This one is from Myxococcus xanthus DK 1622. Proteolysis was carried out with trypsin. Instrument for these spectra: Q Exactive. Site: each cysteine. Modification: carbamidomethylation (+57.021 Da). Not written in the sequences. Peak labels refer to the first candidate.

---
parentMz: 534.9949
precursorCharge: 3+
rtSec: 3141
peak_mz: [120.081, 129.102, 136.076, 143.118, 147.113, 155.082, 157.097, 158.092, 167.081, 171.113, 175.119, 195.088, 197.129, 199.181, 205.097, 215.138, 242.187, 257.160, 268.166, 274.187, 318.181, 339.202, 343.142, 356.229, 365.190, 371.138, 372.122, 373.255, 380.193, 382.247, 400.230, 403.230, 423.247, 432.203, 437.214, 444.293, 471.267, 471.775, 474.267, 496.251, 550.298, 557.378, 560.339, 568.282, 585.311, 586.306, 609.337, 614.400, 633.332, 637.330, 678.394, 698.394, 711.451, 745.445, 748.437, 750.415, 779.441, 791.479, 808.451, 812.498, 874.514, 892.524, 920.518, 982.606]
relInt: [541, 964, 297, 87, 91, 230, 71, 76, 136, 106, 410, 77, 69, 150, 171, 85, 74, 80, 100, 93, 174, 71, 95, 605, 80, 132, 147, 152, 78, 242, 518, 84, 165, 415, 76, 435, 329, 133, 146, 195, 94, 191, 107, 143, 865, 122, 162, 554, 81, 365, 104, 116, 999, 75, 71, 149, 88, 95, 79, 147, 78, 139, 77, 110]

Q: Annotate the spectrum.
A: 711.451 = y(7), 356.229 = y(7)²⁺, 614.400 = y(6), 444.293 = y(4), 175.119 = y(1), 557.378 = y(5), 373.255 = y(3), 812.498 = y(8), 892.524 = b(8), 982.606 = y(10), 560.339 = y(11)²⁺, 678.394 = b(6), 268.166 = int. PGL, 791.479 = b(7), 274.187 = y(2), 257.160 = y(2)-NH3, 874.514 = b(8)-H2O, 380.193 = int. LEH, 437.214 = int. LEHG, 158.092 = y(1)-NH3, 745.445 = y(14)²⁺, 242.187 = b(2), 339.202 = int. PGLA

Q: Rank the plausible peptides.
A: LKLEHGLTPGLAVVR [99%]
Probable co-eluting peptide: FGLIYAGAQK, 2+, precursor 534.30. Ions: 147.113 = y(1), 205.097 = b(2), 318.181 = b(3), 403.230 = y(4), 474.267 = y(5), 637.330 = y(6), 750.415 = y(7), 920.518 = y(9)